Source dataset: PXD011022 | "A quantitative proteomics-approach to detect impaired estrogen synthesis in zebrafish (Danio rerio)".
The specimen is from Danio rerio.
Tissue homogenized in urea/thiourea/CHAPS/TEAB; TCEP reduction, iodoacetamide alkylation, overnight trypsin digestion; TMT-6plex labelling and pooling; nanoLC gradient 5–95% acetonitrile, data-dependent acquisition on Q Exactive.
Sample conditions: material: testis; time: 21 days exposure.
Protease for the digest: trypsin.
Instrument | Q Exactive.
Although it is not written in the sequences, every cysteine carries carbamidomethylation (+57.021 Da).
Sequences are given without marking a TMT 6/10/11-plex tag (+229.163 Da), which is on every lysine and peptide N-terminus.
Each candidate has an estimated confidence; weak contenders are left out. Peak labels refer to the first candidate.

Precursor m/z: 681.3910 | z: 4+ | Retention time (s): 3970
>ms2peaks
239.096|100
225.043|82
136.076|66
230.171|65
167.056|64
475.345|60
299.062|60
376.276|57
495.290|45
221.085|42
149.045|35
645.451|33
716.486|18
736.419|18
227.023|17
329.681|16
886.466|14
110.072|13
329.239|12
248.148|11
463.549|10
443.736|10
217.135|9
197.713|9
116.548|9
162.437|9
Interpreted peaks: 376.276 is y1 +K, 475.345 is y2 +V, 645.451 is y4 +GL, 716.486 is y5 +A, 495.290 is b2 +QH, 248.148 is b2++, 329.681 is b3++ +Y, 886.466 is b5 +ID, 443.736 is b5++, 736.419 is b8++ +LKD, 110.072 is immonium H, 136.076 is immonium Y, 230.171 is tag ion
Leading candidate: QHYIDLKDQPFYAGLVK
Confidence: confident
Modifications: only the fixed ones
Theoretical neutral mass: 2721.5463 Da
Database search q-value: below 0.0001
Neutral mass: 2721.535 Da
Order taken from the database: Q1-H2, I4-D5, L6-D8, Q9-Y12, G14-L15